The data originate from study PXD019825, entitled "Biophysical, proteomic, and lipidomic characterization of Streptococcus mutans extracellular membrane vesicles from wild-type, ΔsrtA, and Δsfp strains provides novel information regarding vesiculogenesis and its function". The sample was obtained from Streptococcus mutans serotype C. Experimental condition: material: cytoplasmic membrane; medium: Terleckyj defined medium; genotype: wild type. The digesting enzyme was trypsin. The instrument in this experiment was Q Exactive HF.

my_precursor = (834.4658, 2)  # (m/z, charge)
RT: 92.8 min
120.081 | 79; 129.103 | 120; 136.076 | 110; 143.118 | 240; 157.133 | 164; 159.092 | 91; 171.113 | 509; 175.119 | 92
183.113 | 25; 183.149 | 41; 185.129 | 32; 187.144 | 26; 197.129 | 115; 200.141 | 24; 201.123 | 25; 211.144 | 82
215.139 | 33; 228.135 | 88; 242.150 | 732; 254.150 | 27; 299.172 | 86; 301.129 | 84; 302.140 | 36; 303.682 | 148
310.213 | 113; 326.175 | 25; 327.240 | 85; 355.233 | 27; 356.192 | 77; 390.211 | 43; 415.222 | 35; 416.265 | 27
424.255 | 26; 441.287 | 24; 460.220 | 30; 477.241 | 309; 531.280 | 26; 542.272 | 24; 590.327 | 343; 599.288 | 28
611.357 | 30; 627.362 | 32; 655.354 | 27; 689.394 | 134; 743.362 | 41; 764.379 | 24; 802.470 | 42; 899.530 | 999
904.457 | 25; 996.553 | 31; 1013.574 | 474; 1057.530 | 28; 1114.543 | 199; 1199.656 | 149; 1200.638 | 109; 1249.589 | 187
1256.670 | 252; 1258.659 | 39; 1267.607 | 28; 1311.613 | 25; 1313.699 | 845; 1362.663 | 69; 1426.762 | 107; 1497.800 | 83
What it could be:
1. AVAIGGWNPLVISSQR	0.99
Formula: C75H122N22O21
Precursor mass error: +0.9 ppm
Backbone bonds with an ion: 13 of 15
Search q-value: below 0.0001
Protein match: Glutamyl aminopeptidase (pepA, A0AAX1K2Q9)
Location: 85-100
Species: Streptococcus mutans
Peak labels: 899.530 [y8+]; 1313.699 [y12+]; 242.150 [b3+]; 171.113 [b2+]; 1013.574 [y9+]; 590.327 [y5+]; 477.241 [y4+]; 1256.670 [y11+]; 143.118 [a2+]; 157.133 [AI-CO internal]; 1199.656 [y10+]; 689.394 [y6+]; 310.213 [PLV internal]; 1426.762 [y13+]; 175.119 [y1+]; 159.092 [immonium W]; 228.135 [IGG internal]; 299.172 [AIGG internal]; 327.240 [a4+]; 301.129 [WN internal]; 1497.800 [y14+]; 211.144 [PL internal]; 390.211 [y3+]; 802.470 [y7+]; 183.149 [PL-CO internal]; 627.362 [a7+]; 185.129 [AI internal]; 996.553 [y9-NH3+]; 460.220 [y4-NH3+]; 355.233 [b4+]; 655.354 [b7+]; 424.255 [NPLV internal]; 201.123 [IS internal]; 183.113 [IS-H2O internal]